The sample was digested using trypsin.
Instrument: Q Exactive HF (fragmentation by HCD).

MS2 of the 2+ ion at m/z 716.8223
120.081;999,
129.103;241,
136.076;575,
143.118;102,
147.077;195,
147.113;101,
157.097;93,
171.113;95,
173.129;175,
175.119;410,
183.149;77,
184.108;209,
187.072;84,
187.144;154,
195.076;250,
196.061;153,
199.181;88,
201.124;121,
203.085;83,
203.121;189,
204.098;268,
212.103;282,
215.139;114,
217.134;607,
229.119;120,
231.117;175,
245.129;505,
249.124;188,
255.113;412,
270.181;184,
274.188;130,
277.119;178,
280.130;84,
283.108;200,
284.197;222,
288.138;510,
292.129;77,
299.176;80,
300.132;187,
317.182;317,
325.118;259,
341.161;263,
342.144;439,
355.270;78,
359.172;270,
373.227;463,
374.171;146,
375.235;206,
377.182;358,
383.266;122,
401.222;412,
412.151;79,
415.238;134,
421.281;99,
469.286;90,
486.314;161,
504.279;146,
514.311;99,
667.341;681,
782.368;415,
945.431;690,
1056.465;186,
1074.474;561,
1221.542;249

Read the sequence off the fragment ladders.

A neutral mass of 1431.630 Da follows from the precursor at m/z 716.8223 with charge 2+.

y series, reading in from the C-terminus, initial value water plus a proton (19.018):
y1 175.119: +156.101 = R
y2 274.188: +99.069 = V
y3 375.235: +101.047 = T
y4 504.279: +129.044 = E
y5 667.341: +163.062 = Y
y6 782.368: +115.027 = D
y7 945.431: +163.063 = Y
y8 1074.474: +129.043 = E
y9 1221.542: +147.068 = F
Taking the last y ion from MH+ leaves 211.10 = a gap that fits N + P (order open)

From the N-terminus, the b series, with one proton (1.007) as its origin:
b2 212.103: +211.096 = a gap that fits N + P (order open)
b3 359.172: +147.069 = F

Combined: [gap 211.096]FEYDYETVR. These steps give only the mass of each gap.

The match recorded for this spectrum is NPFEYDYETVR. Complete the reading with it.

The gap of 211.096 is NP, calculated 211.096.
The whole peptide comes to 1431.631 Da, against 1431.630 measured.

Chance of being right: 99%
Interpreted peaks: y1 (175.119); y2 (274.188); y3 (375.235); y4 (504.279); y5 (667.341); y6 (782.368); y7 (945.431); y8 (1074.474); y9 (1221.542); b2 (212.103); b3 (359.172); y8-H2O (1056.465); b2-NH3 (195.076); b3-H2O (341.161); b3-NH3 (342.144); a2 (184.108); int(TV-CO) (173.129); int(TV) (201.124); int(PF-CO) (217.134); int(PF) (245.129); int(FE-CO) (249.124); int(FE) (277.119); int(PFE) (374.171); imm F (120.081); imm Y (136.076)